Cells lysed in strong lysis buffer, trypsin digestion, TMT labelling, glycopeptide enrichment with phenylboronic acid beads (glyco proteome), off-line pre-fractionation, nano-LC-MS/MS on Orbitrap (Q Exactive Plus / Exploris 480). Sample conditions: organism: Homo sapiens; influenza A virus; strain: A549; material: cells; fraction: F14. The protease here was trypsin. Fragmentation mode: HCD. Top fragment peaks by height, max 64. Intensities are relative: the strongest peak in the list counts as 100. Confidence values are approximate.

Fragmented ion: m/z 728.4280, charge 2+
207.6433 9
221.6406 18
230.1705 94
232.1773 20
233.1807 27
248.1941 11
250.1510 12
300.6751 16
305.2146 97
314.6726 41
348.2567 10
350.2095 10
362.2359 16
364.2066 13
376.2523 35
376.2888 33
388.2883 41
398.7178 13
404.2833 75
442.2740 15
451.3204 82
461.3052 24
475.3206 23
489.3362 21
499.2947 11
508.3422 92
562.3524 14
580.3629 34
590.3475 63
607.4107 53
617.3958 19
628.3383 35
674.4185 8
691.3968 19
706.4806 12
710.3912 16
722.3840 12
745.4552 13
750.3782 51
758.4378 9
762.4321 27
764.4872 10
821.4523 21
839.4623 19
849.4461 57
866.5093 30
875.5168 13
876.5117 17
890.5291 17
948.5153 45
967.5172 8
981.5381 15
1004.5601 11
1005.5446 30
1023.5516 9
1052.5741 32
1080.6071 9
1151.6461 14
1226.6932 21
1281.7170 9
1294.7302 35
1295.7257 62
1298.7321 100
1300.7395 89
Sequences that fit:
1. [TMTpro]-VADC[Carbamidomethyl]VVGK[TMTpro]	high
PTMs: a TMTpro tag on the N-terminus, carbamidomethylation on C4 and a TMTpro tag on K8; Chemical formula: C51[13C]14H112N12[15N]4O18S; Theoretical neutral mass: 1454.8412 Da; From protein: Cell division cycle-associated protein 2 (CDCA2, Q69YH5); Position in protein: 277-284; Measured neutral mass: 1454.841 Da; Stretches of unproven order: none
Marked peaks:
207.6433 9 ?
221.6406 18 ?
230.1705 94 ?
232.1773 20 ?
233.1807 27 ?
248.1941 11 ?
250.1510 12 ?
300.6751 16 ?
305.2146 97 whole tag
314.6726 41 ?
348.2567 10 ?
350.2095 10 ?
362.2359 16 ?
364.2066 13 ?
376.2523 35 ?
376.2888 33 a1
388.2883 41 ?
398.7178 13 ?
404.2833 75 b1
442.2740 15 ?
451.3204 82 y1
461.3052 24 ?
475.3206 23 b2
489.3362 21 ?
499.2947 11 ?
508.3422 92 y2
562.3524 14 a3
580.3629 34 ?
590.3475 63 b3
607.4107 53 y3
617.3958 19 ?
628.3383 35 ?
674.4185 8 ?
691.3968 19 ?
706.4806 12 y4
710.3912 16 ?
722.3840 12 a4
745.4552 13 ?
750.3782 51 b4
758.4378 9 ?
762.4321 27 ?
764.4872 10 ?
821.4523 21 a5
839.4623 19 ?
849.4461 57 b5
866.5093 30 y5
875.5168 13 ?
876.5117 17 ?
890.5291 17 ?
948.5153 45 b6
967.5172 8 ?
981.5381 15 y6
1004.5601 11 ?
1005.5446 30 b7
1023.5516 9 ?
1052.5741 32 y7
1080.6071 9 ?
1151.6461 14 ?
1226.6932 21 ?
1281.7170 9 ?
1294.7302 35 ?
1295.7257 62 ?
1298.7321 100 ?
1300.7395 89 ?